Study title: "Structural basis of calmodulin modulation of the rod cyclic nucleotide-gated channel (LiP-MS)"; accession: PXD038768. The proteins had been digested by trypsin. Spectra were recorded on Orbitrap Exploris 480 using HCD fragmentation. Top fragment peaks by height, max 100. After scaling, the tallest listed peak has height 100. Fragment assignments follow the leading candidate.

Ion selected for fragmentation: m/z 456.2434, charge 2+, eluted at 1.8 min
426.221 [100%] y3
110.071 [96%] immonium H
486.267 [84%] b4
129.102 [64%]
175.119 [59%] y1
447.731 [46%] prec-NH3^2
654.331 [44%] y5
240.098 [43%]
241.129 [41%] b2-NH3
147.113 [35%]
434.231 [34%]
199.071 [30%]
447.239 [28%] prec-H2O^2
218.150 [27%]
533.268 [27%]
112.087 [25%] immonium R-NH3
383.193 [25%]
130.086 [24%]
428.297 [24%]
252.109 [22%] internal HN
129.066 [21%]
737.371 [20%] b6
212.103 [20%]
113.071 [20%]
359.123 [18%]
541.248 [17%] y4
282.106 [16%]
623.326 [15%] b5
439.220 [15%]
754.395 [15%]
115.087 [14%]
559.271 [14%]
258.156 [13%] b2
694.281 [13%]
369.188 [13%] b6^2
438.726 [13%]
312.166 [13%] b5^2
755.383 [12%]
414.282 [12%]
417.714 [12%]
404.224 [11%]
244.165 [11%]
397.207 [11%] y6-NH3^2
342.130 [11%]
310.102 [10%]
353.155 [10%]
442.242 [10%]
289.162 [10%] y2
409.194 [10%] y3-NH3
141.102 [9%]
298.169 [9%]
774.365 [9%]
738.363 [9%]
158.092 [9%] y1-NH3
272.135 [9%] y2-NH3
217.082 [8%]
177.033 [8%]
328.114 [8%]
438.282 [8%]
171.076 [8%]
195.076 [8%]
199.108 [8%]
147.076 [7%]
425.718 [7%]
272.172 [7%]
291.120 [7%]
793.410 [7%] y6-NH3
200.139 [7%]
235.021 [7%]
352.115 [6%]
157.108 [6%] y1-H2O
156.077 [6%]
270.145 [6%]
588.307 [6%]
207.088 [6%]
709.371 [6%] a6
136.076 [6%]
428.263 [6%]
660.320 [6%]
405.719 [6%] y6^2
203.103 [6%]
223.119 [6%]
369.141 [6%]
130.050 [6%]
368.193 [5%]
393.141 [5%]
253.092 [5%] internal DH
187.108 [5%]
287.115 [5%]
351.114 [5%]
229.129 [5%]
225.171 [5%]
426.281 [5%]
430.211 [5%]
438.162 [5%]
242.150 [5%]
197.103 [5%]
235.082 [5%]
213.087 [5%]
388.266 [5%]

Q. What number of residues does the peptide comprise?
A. Length: 7 residues.

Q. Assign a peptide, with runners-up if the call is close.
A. TRLDHNR (0.99)

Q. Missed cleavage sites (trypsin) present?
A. 1 skipped, after R2.

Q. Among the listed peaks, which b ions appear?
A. b2, b4, b5 and b6.

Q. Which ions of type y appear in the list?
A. y1, y2, y3, y4, y5 and y6.

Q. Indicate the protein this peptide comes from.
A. Malate dehydrogenase, cytoplasmic (MDH1, Q3T145), residues 156 to 162.